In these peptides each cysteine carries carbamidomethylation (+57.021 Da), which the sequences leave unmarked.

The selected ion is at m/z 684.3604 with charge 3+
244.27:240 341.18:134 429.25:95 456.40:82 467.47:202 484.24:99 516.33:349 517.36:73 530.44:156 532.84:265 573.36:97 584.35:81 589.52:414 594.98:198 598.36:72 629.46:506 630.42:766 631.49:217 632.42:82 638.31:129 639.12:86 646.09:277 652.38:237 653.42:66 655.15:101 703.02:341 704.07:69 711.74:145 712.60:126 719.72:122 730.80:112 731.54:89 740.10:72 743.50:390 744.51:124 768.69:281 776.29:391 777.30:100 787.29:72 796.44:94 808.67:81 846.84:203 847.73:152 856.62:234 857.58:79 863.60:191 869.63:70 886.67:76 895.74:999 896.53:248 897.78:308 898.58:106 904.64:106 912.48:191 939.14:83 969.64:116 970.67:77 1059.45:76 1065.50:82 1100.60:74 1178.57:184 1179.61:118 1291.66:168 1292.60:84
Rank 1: QEGWLAEHMLILGITDPK (high, 99%)
PTMs: none; Molecular formula: C93H147N23O27S; Monoisotopic mass: 2050.0557 Da; Explained intensity: 52%; Protein match: Phosphoenolpyruvate carboxykinase [GTP] (Pepck1, P20007); Location: 283-300; Order not shown by the fragments: Q1-E2, G3-W4, A6-H8, I14-D16, P17-K18
Assignments: 244.27: y2; 573.36: y5; 630.42: y6; 743.50: y7; 856.62: y8; 969.64: y9; 1100.60: y10; 719.72: y13^2; 776.29: y14^2; 897.78: y16^2; 598.36: b10^2; 655.15: b11^2; 711.74: b12^2; 740.10: b13^2; 904.64: b16^2; 341.18: y3-H2O; 484.24: b4-NH3; 532.84: b9-H2O^2; 589.52: b10-H2O^2; 646.09: b11-H2O^2; 895.74: b16-H2O^2; 796.44: b14^2 or b7-H2O; 631.49: y6+i; 744.51: y7+i; 857.58: y8+i; 970.67: y9+i

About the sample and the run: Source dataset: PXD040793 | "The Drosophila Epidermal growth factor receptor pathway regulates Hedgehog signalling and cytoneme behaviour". Material from Drosophila melanogaster was analysed. Larvae expressing UAS-Ihog-RFP or UAS-RFP (act-Gal4, Gal80ts, 18 h); RFP-Trap agarose immunoprecipitation; single SDS-PAGE gel slice, in-gel trypsin digestion; nanoLC C18 150 min gradient; LTQ-Orbitrap Velos DDA top20 CID. Sample details: material: whole larvae; genotype: act-Gal4, Gal80ts > UAS-Ihog-RFP; treatment: RFP-Trap pull-down of Ihog-RFP; time: 18 h transgene expression; extract: RFP-Trap immunoprecipitate. The proteins had been digested by trypsin. Setup: LTQ Orbitrap Velos, CID. Fragment tolerance: 0.5 m/z.